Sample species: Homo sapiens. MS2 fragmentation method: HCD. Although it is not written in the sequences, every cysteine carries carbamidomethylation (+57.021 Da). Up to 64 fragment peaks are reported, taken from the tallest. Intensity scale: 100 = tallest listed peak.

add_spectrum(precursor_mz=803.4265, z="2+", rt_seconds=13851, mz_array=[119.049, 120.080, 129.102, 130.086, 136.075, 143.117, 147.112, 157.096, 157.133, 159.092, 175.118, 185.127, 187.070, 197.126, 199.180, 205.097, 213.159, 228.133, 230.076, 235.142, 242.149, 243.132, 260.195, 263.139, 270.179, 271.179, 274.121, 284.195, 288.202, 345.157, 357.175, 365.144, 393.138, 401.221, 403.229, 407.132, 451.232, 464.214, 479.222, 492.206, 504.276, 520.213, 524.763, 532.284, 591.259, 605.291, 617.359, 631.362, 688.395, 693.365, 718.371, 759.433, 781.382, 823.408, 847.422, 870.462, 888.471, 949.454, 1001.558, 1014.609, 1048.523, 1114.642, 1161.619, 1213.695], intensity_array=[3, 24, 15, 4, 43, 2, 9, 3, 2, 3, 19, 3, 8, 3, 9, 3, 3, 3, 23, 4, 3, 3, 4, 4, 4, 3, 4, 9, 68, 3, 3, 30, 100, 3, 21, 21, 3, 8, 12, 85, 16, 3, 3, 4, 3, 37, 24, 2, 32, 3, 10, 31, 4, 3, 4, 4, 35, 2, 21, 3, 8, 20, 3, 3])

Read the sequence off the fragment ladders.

Precursor record: m/z 803.4265 | charge 2+ | neutral mass 1604.838 Da.

y series, read from the C-terminus, beginning at water plus a proton (19.018):
y1 175.118: +156.100 = R
y2 288.202: +113.084 = L/I
y3 403.229: +115.027 = D
y4 504.276: +101.047 = T
y5 617.359: +113.083 = L/I
y6 688.395: +71.036 = A
y7 759.433: +71.038 = A
y8 888.471: +129.038 = E
y9 1001.558: +113.087 = L/I
y10 1114.642: +113.084 = L/I
Difference between MH+ and the last y ion: 491.20 = a gap that this step does not resolve

b ladder as read from the N-terminus, with a proton (1.007) as the base:
b2 230.076: +229.069 = a gap that may be D + N (this step gives no order)
b3 393.138: +163.062 = Y
b4 492.206: +99.068 = V
b5 605.291: +113.085 = L/I
b6 718.371: +113.080 = L/I
b7 847.422: +129.051 = E

Putting the steps together: [gap 229.069]YVLLEAALTDLR. This is not a full sequence. Read L as L or I.

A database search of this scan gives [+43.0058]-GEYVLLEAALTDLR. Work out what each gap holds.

229.069 = [+43.0058]-GE (calculated 229.070)
Its calculated mass is 1604.841 Da, and the precursor gives 1604.838.

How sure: 0.99
Labelled peaks: 136.075 -> imm(Y); 157.133 -> internal AL-CO; 175.118 -> y1; 185.127 -> internal AL; 213.159 -> internal VL; 230.076 -> b2; 235.142 -> internal YV-CO; 243.132 -> internal LE; 263.139 -> internal YV; 288.202 -> y2; 365.144 -> a3; 393.138 -> b3; 403.229 -> y3; 464.214 -> a4; 492.206 -> b4; 504.276 -> y4; 605.291 -> b5; 617.359 -> y5; 688.395 -> y6; 718.371 -> b6; 759.433 -> y7; 847.422 -> b7; 870.462 -> y8-H2O; 888.471 -> y8; 1001.558 -> y9; 1114.642 -> y10